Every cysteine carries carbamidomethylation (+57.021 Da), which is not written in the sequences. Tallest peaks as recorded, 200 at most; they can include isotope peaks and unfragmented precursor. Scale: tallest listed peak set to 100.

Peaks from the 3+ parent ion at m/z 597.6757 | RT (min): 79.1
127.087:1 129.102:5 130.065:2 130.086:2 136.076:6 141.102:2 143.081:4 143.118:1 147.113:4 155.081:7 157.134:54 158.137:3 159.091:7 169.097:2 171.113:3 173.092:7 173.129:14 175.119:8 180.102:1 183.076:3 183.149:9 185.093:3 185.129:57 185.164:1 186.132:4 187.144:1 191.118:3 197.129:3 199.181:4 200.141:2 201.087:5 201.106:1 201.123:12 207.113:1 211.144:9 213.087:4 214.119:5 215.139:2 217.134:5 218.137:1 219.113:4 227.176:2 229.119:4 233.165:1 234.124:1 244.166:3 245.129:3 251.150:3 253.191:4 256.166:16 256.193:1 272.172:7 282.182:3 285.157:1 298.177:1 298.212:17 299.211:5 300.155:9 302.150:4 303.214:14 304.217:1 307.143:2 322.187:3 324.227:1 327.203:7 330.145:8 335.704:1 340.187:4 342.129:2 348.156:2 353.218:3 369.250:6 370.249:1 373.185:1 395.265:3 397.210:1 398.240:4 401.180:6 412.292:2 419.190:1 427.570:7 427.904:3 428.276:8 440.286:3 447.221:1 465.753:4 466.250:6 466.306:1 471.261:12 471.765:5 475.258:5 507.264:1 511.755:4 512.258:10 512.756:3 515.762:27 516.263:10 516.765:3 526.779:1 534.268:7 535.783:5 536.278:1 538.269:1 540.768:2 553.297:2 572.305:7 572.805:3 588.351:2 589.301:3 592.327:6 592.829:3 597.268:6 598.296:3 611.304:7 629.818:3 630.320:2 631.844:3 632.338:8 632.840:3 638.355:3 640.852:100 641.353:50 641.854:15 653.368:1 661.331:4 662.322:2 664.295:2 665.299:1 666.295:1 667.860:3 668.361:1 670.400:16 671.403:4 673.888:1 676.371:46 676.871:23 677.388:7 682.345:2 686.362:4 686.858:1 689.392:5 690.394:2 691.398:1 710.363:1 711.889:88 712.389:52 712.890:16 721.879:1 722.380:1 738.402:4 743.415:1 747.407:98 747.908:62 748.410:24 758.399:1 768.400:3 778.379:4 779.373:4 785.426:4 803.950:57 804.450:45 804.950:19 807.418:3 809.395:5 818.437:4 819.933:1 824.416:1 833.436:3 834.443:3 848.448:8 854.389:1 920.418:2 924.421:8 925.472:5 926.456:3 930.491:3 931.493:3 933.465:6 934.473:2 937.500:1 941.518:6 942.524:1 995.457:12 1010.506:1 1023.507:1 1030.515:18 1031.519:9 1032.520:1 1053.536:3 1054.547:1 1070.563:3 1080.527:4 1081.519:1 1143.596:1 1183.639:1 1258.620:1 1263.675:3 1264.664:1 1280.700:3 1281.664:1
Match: ALLAAAPLEGVDLERPR
Assignment confidence: 99%
Next best: none found
Mods: none
Intensity explained: 70%
Matched peaks: 141.102 -> int(AP-28) | 143.081 -> int(AA) | 157.134 -> a2 | 158.137 -> a2+i | 169.097 -> int(AP) | 175.119 -> y1 | 183.149 -> int(PL-28) | 185.129 -> b2 | 186.132 -> b2+i | 199.181 -> int(LL-28) | 201.123 -> int(DL-28) | 211.144 -> int(PL) | 214.119 -> int(AAA) | 227.176 -> int(LL) | 229.119 -> int(DL) | 256.166 -> int(LAA) | 272.172 -> y2 | 282.182 -> int(APL) | 298.212 -> b3 | 300.155 -> int(LEG) | 327.203 -> int(LAAA) | 335.704 -> y5^2 | 340.187 -> int(PLE) | 353.218 -> int(AAPL) | 369.250 -> b4 | 397.210 -> int(PLEG) | 412.292 -> a5 | 428.276 -> y3 | 440.286 -> b5 | 471.261 -> y8^2 | 471.765 -> y8^2+i | 526.779 -> y9-18^2 | 535.783 -> y9^2 | 592.327 -> y10^2 | 592.829 -> y10^2+i | 611.304 -> int(PLEGVD) | 631.844 -> y11-18^2 | 632.338 -> y11-17^2 | 632.840 -> y11-17^2+i | 640.852 -> y11^2 | 641.353 -> y11^2+i | 641.854 -> y11^2+2i | 653.368 -> y5-17 | 667.860 -> y12-17^2 | 668.361 -> y12-17^2+i | 670.400 -> y5 | 671.403 -> y5+i | 676.371 -> y12^2 | 676.871 -> y12^2+i | 711.889 -> y13^2 | 712.389 -> y13^2+i | 712.890 -> y13^2+2i | 738.402 -> y14-18^2 | 747.407 -> y14^2 | 747.908 -> y14^2+i | 748.410 -> y14^2+2i | 768.400 -> y6-17 | 785.426 -> y6 | 803.950 -> y15^2 | 804.450 -> y15^2+i | 804.950 -> y15^2+2i | 941.518 -> y8 | 942.524 -> y8+i | 1053.536 -> y9-17 | 1054.547 -> y9-17+i | 1070.563 -> y9 | 1183.639 -> y10 | 1263.675 -> y11-17 | 1280.700 -> y11

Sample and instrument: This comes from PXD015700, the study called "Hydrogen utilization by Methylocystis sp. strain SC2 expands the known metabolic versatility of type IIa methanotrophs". The specimen is from Methylocystis hydrogenophila. Conditions of this sample: strain: SC2; material: cells. Digestion of the proteins employed trypsin. What were the spectra measured on? Q Exactive.